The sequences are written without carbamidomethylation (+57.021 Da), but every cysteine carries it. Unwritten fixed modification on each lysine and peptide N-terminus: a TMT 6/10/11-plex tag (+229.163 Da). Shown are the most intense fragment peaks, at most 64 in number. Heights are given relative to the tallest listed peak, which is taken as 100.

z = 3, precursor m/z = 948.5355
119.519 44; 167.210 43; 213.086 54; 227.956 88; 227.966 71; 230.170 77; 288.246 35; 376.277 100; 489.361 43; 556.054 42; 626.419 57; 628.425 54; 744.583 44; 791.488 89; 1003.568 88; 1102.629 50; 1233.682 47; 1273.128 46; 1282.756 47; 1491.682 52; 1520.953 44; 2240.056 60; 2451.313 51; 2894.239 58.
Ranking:
* VIVSYPDVMQTVSDLLVEHIK (confidence 90%)
Formula: C124[13C]8H217N27[15N]2O37S | Cleavages seen: 9 of 20 | Organism: Drosophila melanogaster | Residues whose order the peaks leave open: V1-S4, P6-D7, Q10-V12, S13-E18
Fragment annotation: PD internal = 213.086, cleaved tag = 230.170, y1 = 376.277, y2 = 489.361, y3 = 626.419, b4 = 628.425, b5 = 791.488, b7 = 1003.568, b8 = 1102.629, b9 = 1233.682, y9 = 1282.756, b20-NH3 = 2451.313

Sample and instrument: Organism: Drosophila melanogaster. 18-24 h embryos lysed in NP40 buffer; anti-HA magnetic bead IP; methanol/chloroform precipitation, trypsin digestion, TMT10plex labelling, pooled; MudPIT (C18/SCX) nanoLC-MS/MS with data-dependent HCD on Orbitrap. Sample conditions: material: embryos; time: 18-24 h after egg laying; extract: anti-HA immunoprecipitation; mixed conditions: BRWD3-HA IP and Oregon-R control IP, 3 replicates each. enzyme=trypsin. Note that the data were acquired on Orbitrap Fusion with HCD fragmentation.